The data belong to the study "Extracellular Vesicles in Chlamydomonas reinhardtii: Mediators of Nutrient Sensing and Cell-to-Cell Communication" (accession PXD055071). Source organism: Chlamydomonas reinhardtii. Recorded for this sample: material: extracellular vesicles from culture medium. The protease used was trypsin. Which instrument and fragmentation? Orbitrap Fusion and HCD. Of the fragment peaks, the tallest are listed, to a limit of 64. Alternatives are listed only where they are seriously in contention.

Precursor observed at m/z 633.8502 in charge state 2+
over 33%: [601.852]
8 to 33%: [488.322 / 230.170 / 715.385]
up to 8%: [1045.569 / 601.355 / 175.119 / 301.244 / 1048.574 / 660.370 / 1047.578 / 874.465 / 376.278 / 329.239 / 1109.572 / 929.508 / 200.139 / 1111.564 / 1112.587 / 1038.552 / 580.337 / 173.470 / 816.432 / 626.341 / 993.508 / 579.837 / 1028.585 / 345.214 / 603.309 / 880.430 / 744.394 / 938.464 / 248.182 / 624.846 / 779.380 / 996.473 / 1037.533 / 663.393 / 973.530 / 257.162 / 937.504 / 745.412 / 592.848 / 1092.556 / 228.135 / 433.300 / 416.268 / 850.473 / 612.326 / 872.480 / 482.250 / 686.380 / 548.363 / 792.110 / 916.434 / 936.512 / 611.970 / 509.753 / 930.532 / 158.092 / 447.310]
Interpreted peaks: {"175.119": "y1 +R", "488.322": "y4 +TLV", "938.464": "y8", "329.239": "b1 +(tmt)-V", "416.268": "b2 +S", "779.380": "b5 +TM(ox)D", "880.430": "b6 +T", "993.508": "b7 +L", "158.092": "y1-NH3", "257.162": "y2-NH3", "686.380": "y6-CH4SO", "874.465": "y8-CH4SO", "715.385": "b5-CH4SO", "816.432": "b6-CH4SO", "1028.585": "b8-CH4SO", "301.244": "a1", "601.852": "prec-CH4SO++", "624.846": "prec-H2O++", "230.170": "whole tag"}
Peptide call: (tmt)-VSTM(ox)DTLVR (probable, 90%)
PTMs: a TMT 6/10/11-plex tag on the N-terminus and oxidation on M4
Elemental formula: C50[13C]4H96N13[15N]O18S
Explained intensity: 61%
Bond coverage: 6 of 8
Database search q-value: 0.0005
Protein match: YdbS-like PH domain-containing protein (CHLRE_01g025350v5, A0A2K3E6F2)
Protein positions: 124-132
Species: Chlamydomonas reinhardtii
Order not shown by the fragments: T3-D5